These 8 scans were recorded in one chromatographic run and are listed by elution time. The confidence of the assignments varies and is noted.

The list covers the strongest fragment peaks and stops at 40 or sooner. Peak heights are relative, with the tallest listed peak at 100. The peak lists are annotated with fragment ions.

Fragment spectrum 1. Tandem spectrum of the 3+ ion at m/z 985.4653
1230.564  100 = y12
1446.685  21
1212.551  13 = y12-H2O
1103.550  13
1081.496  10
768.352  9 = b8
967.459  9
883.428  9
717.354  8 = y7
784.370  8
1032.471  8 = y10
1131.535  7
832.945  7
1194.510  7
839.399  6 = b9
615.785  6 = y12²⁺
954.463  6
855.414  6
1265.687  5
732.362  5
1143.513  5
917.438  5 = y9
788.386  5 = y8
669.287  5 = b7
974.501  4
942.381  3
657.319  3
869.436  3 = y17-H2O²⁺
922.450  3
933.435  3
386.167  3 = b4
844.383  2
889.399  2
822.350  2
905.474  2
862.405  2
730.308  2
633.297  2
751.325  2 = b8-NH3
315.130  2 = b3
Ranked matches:
1. AENAPDAVAPEMLAQNVPTDEAGQQDAAK with an M+3 precursor [more likely than not]
2. AENAPDAVAPEMLAQN[Deamidated]VPTDEAGQQDAAK with an M+2 precursor [less likely]
Either deamidation, or the instrument picked a heavier isotope.

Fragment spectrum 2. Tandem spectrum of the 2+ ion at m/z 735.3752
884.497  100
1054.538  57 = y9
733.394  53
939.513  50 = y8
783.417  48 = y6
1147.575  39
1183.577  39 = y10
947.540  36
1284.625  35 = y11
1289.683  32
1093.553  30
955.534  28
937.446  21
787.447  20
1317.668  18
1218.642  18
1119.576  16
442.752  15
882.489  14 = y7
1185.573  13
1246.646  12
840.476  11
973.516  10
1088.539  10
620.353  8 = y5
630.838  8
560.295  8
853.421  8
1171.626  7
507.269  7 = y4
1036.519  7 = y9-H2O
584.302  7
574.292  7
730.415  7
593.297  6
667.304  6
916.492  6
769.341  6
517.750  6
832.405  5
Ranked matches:
1. ALTEDGVYLFGQR with an M+1 precursor [almost certain]
Theoretical neutral mass: 1467.7358 Da
Explained intensity: 32%

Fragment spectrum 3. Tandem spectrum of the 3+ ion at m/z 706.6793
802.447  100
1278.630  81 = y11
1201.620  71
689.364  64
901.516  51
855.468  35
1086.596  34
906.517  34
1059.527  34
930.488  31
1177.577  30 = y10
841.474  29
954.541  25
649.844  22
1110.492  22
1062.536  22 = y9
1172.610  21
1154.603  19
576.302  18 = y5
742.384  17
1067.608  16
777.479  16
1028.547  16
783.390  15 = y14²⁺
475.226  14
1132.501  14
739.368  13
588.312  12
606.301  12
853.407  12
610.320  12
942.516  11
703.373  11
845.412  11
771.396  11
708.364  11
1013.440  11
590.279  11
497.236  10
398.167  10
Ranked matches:
1. VMASYSSITDMELIKDDAK with an M+1 precursor [highly likely]
Theoretical neutral mass: 2116.0068 Da
Explained intensity: 16%

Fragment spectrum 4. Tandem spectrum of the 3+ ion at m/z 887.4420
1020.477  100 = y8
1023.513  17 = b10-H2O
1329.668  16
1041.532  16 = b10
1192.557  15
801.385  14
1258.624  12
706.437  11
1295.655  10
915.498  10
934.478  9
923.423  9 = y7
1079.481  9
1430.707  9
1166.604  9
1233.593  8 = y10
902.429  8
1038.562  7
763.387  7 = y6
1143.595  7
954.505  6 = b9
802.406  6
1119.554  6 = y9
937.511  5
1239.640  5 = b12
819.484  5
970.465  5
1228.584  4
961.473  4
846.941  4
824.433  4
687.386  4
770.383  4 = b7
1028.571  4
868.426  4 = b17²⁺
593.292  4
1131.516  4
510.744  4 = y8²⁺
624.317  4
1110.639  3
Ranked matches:
1. IFLGDHSLASPTGENVPC[Carbamidomethyl]MWGTLR with an M+2 precursor [highly likely]
Theoretical neutral mass: 2657.2730 Da
Explained intensity: 48%

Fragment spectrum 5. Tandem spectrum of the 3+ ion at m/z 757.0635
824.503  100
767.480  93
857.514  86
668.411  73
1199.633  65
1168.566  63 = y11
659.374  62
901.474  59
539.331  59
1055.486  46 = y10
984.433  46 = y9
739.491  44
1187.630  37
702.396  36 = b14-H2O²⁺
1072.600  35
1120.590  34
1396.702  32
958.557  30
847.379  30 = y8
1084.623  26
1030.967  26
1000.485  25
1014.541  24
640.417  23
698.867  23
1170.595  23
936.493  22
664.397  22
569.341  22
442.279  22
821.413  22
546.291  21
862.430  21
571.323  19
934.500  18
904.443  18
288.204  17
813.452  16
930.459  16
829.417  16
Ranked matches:
1. IGTTETALSLLLAHADSSENPK with an M+1 precursor [about even]

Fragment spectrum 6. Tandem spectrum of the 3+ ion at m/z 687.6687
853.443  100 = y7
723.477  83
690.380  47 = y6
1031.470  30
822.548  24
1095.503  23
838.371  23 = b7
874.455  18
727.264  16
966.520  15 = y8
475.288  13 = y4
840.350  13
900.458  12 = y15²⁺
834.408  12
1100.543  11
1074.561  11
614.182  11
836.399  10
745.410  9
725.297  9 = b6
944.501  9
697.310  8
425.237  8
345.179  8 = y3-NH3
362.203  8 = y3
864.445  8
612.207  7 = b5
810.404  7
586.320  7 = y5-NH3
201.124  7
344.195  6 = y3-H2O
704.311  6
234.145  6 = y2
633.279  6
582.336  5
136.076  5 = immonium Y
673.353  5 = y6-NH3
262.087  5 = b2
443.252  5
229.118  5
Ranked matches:
1. NM[Oxidation]AEQIIQEIYSQIQSK, carrying a sodium ion in place of a proton (+21.982 Da) at an undetermined site [highly likely]

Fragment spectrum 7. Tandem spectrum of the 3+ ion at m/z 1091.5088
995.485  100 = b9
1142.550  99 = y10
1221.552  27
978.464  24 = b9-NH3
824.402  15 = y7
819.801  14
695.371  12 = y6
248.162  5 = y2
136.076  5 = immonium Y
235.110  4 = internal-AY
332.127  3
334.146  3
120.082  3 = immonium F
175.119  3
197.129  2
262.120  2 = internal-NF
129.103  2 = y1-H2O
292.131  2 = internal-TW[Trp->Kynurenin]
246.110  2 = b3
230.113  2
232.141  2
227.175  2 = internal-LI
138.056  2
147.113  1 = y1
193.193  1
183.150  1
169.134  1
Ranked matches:
1. SGTIFDNFLITNDEAYAEEFGNETW[Trp->Kynurenin]GVTK [less likely]

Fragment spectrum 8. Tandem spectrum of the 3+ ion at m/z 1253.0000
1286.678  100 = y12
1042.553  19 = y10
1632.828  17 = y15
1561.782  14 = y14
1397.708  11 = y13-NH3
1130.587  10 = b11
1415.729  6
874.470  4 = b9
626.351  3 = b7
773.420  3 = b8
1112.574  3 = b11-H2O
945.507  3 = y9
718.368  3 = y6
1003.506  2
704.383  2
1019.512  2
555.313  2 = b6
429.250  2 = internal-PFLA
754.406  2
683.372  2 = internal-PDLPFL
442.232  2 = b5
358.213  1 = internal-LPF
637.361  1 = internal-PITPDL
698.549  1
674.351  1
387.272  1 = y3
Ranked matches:
1. AAVEALAFTQQPITPDLPFLAFQPFPAGVSEDVLR with an M+1 precursor [highly likely]
Theoretical neutral mass: 3754.9610 Da
Explained intensity: 92%

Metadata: Organisms in this study: Homo sapiens and Toxoplasma gondii RH. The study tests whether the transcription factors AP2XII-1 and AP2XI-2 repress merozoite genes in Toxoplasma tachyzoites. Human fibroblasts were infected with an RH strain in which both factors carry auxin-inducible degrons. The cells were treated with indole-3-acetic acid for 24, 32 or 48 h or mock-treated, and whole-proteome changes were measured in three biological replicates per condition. Sample conditions: strain: RH AP2XII-1 mAID / AP2XI-2 mAID; material: infected human foreskin fibroblast cells; genotype: AP2XII-1 and AP2XI-2 conditional double knockdown (auxin-inducible degron); treatment: indole-3-acetic acid (AP2 depletion); time: 48 h; medium: DMEM with 10% fetal bovine serum. Proteins were subjected to digestion with trypsin. The spectra were recorded on Q Exactive HF.